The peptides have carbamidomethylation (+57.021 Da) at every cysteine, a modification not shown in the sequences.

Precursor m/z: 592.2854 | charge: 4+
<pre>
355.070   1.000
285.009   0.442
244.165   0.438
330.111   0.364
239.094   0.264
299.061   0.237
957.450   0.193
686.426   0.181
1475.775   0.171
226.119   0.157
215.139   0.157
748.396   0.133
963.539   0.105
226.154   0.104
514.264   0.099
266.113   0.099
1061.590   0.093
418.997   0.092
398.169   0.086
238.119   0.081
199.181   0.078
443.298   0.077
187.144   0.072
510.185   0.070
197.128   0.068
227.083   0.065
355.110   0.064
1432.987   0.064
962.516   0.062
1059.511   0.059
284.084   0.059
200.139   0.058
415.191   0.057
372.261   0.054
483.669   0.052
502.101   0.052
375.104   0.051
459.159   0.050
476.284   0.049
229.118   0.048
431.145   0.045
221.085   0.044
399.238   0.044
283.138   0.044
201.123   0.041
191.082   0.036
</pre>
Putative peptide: EAM[Oxidation]EDGEIDGNKVTLDW[Trp->Kynurenin]AKPK, weak, 40%
Precursor neutral mass: 2365.112 Da
Marked peaks: 244.165 (y2+), 330.111 (b3-H2O+), 1475.775 (y13+), 748.396 (y6+), 226.154 (y2-H2O+), 1061.590 (y9+), 443.298 (y4+), 962.516 (y8+), 415.191 (int DGNK), 372.261 (y3+), 459.159 (b4-H2O+)

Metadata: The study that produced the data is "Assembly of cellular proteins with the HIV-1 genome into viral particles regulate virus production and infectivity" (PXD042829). The sample was taken from Homo sapiens. Experimental condition: strain: Jurkat Flp-In T-REx; material: GFP-trap immunoprecipitate from cell lysate. Enzyme used for proteolysis: trypsin. Measured on Q Exactive. Fragments with a clear isotope pattern were recalculated as singly charged ions.